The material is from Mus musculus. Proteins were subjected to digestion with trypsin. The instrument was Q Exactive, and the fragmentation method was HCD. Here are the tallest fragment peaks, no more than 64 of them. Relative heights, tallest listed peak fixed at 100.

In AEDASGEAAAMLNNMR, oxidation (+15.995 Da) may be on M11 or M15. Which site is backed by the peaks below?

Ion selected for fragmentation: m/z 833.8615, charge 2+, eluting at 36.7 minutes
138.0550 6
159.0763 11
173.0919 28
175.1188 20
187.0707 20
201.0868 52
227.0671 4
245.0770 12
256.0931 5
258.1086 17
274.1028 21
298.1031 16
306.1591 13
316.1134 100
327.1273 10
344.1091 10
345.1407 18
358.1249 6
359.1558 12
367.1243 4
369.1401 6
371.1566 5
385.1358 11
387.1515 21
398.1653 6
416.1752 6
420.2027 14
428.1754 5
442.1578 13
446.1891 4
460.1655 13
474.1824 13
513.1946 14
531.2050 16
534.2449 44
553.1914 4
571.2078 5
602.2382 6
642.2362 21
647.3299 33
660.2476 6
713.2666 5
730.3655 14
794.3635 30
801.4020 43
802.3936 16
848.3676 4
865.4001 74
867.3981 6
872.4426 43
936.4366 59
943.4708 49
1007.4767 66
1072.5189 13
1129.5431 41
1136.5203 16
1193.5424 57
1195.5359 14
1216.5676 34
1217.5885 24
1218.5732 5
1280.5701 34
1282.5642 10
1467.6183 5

AEDASGEAAAM[Oxidation]LNNMR, modified at M11. Putting the modification on M11 matches y3 at 420.2027, y4 at 534.2449 and y5 at 647.3299; putting it on M15 does not.

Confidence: high, 99%
Fragment matches: y1 +R at 175.12, y2 +M at 306.16, y3 +N at 420.20, y4 +N at 534.24, y5 +L at 647.33, y6 +M[Oxidation] at 794.36, y7 +A at 865.40, y8 +A at 936.44, y9 +A at 1007.48, y10 +E at 1136.52, y11 +G at 1193.54, y12 +S at 1280.57, b2 +AE at 201.09, b3 +D at 316.11, b4 +A at 387.15, b5 +S at 474.18, b6 +G at 531.21, b7 +E at 660.25, y6-CH4SO at 730.37, y7-CH4SO at 801.40, y7-NH3 at 848.37, y8-CH4SO at 872.44, y9-CH4SO at 943.47, y10-CH4SO at 1072.52, y11-CH4SO at 1129.54, y12-CH4SO at 1216.57, b3-H2O at 298.10, b4-H2O at 369.14, b6-H2O at 513.19, b7-H2O at 642.24, b8-H2O at 713.27, a2 at 173.09, a4 at 359.16, a5 at 446.19, int AS at 159.08, int DA at 187.07, int ED-H2O at 227.07, int ED at 245.08, int DAS-H2O at 256.09, int GEA at 258.11, int DAS at 274.10, int ASGE at 345.14